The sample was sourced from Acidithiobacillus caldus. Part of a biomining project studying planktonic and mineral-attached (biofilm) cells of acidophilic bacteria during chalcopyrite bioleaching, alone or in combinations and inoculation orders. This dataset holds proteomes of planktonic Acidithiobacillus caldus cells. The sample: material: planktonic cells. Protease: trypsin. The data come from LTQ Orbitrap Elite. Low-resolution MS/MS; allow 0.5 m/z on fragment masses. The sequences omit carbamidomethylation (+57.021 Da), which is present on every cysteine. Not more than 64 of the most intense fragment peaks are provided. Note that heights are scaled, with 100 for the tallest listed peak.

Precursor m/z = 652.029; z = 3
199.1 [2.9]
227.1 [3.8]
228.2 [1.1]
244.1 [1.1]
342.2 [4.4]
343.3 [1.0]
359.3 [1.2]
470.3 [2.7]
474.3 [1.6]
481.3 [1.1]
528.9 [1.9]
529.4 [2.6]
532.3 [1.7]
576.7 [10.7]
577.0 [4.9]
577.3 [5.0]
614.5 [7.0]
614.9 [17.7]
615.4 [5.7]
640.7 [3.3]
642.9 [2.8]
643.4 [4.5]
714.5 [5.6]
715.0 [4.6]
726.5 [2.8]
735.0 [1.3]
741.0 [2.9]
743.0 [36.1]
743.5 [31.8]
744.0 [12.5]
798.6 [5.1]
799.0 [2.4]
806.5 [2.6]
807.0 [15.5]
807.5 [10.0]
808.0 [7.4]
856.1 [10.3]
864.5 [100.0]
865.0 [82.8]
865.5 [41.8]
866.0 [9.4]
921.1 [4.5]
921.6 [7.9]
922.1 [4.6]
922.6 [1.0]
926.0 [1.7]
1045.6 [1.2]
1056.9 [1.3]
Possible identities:
#1 ILDQGQAGDNVGVLLRGTK, 0.90
Mods: none; Share of listed intensity explained: 42%; Bonds covered: 6 of 18; Protein match: Elongation factor Tu (tuf, A0A1E7YQP0); Location: 267-285; Taxon: Acidithiobacillus caldus; Measured neutral mass: 1953.065 Da; Residues the ladder does not order: Q6-A7, G8-K19
Ions assigned: 199.1 [a2], 227.1 [b2], 342.2 [b3], 470.3 [b4], 576.7 [y17+++], 614.9 [y12++], 714.5 [y14++], 726.5 [b7], 743.0 [y15++], 807.0 [y16++], 864.5 [y17++], 921.1 [y18++]